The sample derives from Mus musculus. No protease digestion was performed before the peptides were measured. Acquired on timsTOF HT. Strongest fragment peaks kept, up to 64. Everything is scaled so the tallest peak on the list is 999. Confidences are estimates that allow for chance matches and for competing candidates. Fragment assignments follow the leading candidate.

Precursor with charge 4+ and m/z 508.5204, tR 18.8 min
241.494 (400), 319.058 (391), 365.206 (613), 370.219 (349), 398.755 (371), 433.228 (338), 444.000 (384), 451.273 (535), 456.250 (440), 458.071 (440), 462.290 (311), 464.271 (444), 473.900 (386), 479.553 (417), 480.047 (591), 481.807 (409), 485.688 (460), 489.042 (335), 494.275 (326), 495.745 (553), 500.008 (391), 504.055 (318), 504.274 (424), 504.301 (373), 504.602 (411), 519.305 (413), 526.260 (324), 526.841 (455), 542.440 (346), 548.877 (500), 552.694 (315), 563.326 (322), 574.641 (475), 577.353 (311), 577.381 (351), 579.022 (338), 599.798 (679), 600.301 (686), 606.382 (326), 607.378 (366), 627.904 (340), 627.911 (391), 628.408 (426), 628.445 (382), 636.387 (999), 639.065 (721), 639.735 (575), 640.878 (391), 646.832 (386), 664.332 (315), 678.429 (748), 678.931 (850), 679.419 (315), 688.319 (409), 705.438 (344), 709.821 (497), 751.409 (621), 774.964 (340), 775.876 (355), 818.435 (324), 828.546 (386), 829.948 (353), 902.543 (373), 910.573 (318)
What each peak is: {"636.387": "y5", "600.301": "y10++ M+1", "599.798": "y10++", "751.409": "y6", "365.206": "b3", "464.271": "b4", "519.305": "y4-H2O", "775.876": "y13-NH3++", "433.228": "y7++", "526.260": "y9++", "577.353": "b5"}
Leading candidate: ARHVLQQFADNDVSRFK (0.99)
Mods: none | Elemental formula: C89H139N29O26 | Calculated monoisotopic mass: 2030.0446 Da | Explained intensity: 21%